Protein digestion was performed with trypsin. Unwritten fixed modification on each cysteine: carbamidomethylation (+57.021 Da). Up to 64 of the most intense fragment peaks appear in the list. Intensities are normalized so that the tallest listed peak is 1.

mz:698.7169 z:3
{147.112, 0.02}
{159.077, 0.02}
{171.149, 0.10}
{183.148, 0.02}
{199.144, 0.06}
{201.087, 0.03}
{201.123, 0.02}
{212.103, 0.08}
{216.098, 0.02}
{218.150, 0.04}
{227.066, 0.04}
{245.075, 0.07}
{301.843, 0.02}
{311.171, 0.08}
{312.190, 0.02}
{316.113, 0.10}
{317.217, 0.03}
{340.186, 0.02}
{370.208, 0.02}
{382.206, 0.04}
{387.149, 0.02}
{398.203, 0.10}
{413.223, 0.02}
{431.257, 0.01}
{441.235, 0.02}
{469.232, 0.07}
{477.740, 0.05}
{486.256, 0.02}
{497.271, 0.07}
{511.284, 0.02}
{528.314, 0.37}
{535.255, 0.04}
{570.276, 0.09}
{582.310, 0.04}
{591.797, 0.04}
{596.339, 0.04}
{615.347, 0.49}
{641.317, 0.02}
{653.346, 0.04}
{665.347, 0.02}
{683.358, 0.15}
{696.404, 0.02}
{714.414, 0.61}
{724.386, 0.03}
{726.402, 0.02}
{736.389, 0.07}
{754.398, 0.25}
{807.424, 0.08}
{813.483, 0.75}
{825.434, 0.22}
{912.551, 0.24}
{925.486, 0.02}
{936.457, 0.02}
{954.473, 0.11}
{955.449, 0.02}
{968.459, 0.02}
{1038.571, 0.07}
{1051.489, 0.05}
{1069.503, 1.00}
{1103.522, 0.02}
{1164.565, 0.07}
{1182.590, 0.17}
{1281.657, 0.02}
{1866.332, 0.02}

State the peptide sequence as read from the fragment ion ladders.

At charge 3+, a precursor m/z of 698.7169 gives a neutral mass of 2093.129 Da.

In the y series, reading runs from the C-terminus and begins at water plus a proton (19.018):
y1 147.112: +128.094 = K
y2 218.150: +71.038 = A
y3 317.217: +99.067 = V
y4 431.257: +114.040 = N
y5 528.314: +97.057 = P
y6 615.347: +87.033 = S
y7 714.414: +99.067 = V
y8 813.483: +99.069 = V
y9 912.551: +99.068 = V
Subtracting the last y ion from MH+: 1181.59 = a gap, left open

Take a proton (1.007) as the start and read the b series from the N-terminus:
b? 312.190: +311.183 = a gap, left open
b? 441.235: +129.045 = E
b? 570.276: +129.041 = E
b? 683.358: +113.082 = L/I
b? 754.398: +71.040 = A
b? 825.434: +71.036 = A
b? 954.473: +129.039 = E
b? 1069.503: +115.030 = D
b? 1182.590: +113.087 = L/I
b? 1281.657: +99.067 = V

What the steps support is [311.183]EELAAEDLVVVSPNVAK; they leave the rest open. Read L as L or I.

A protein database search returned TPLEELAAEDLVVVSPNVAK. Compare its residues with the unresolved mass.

TPL accounts for the 311.183 gap (calc. 311.185).
Peptide mass: 2093.126 Da (calculated).

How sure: 95%
Identified fragments:
147.112,y1
171.149,internal VV-CO
199.144,internal VV
201.087,internal AE
201.123,y2-NH3
212.103,internal PN
218.150,y2
227.066,internal ED-H2O
245.075,internal ED
311.171,internal PNV
312.190,b3
316.113,internal AED
317.217,y3
340.186,internal PLE
382.206,internal PNVA
387.149,internal AAED
398.203,internal VSPN
431.257,y4
441.235,b4
469.232,internal PLEE
511.284,y5-NH3
528.314,y5
570.276,b5
582.310,internal PLEEL
615.347,y6
653.346,internal PLEELA
665.347,b6-H2O
683.358,b6
696.404,y7-H2O
714.414,y7
726.402,a7
736.389,b7-H2O
754.398,b7
807.424,b8-H2O
813.483,y8
825.434,b8
912.551,y9
954.473,b9
1051.489,b10-H2O
1069.503,b10
1182.590,b11
1281.657,b12